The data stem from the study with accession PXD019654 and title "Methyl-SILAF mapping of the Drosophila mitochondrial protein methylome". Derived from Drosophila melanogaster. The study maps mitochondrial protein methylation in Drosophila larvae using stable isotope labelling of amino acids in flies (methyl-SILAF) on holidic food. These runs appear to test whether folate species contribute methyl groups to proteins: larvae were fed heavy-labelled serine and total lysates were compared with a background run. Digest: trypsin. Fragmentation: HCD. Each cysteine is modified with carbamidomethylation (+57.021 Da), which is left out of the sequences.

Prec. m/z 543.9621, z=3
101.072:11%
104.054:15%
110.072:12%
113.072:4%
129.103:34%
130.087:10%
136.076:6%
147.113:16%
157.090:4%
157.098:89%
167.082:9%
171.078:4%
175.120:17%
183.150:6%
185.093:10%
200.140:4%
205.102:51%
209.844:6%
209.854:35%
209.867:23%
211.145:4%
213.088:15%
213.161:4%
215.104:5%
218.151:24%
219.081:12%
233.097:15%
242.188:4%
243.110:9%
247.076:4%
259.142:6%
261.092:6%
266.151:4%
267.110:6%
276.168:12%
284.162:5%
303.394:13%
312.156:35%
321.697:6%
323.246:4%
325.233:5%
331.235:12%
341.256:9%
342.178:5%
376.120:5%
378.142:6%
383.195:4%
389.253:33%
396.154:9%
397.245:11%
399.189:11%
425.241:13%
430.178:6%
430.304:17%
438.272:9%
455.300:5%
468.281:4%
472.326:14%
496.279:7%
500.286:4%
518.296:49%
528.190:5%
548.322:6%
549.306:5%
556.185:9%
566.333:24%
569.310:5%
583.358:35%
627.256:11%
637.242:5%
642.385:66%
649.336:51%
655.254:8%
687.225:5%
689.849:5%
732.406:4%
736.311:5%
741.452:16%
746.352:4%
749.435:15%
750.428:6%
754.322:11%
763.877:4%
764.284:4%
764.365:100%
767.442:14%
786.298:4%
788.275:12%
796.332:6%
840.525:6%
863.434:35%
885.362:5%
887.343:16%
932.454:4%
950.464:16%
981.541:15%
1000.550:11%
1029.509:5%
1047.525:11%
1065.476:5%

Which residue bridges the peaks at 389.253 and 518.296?
Gap: 129.043 | Match: glutamate (E) | Residue mass: 129.043

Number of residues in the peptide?
14 residues long.

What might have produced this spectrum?
KLVNQPSVDMELTR
Est. probability: 0.99

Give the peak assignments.
* 101.072 = imm Q
* 104.054 = imm M
* 175.120 = y1
* 242.188 = b2
* 259.142 = y2-NH3
* 266.151 = internal PSV-H2O
* 276.168 = y2
* 284.162 = internal PSV
* 323.246 = b3-H2O
* 341.256 = b3
* 342.178 = internal VNQ
* 376.120 = internal DME
* 389.253 = y3
* 399.189 = internal PSVD
* 438.272 = b4-NH3
* 455.300 = b4
* 500.286 = y4-H2O
* 518.296 = y4
* 566.333 = b5-NH3
* 583.358 = b5
* 649.336 = y5
* 746.352 = y6-H2O
* 749.435 = b7-H2O
* 764.365 = y6
* 767.442 = b7
* 863.434 = y7
* 932.454 = y8-H2O
* 950.464 = y8
* 981.541 = b9
* 1029.509 = y9-H2O
* 1047.525 = y9

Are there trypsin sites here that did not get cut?
Yes; the enzyme missed 1, after K1.